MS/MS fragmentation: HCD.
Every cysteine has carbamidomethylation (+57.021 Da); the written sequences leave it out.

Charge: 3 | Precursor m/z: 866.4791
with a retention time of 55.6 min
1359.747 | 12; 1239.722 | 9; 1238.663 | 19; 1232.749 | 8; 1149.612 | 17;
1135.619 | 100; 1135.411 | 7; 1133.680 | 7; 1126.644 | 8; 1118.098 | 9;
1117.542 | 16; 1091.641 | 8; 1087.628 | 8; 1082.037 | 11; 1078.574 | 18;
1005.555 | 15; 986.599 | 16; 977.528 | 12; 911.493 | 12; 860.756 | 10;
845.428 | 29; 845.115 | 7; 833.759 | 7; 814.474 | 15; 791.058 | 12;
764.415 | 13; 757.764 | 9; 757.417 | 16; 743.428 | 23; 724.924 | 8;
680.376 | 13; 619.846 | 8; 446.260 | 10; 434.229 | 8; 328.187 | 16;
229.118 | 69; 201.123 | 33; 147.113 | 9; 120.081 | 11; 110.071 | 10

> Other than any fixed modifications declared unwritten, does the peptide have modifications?
Yes. Mods: deamidation on N1.

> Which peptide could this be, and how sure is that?
N(+0.98)LVPYPRIHFPLATYAPVISAEK, 99%

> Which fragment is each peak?
immonium H 110.07 | immonium F 120.08 | y1 147.11 | a2 201.12 | b2 229.12 | b3 328.19 | y4 434.23 | y13²⁺ 680.38 | y7 743.43 | y20³⁺ 757.42 | int PYPRIH 764.42 | y8 814.47 | y9 977.53 | y18²⁺ 1005.56 | y10 1078.57 | y20²⁺ 1135.62 | y11 1149.61 | b10 1238.66 | y13 1359.75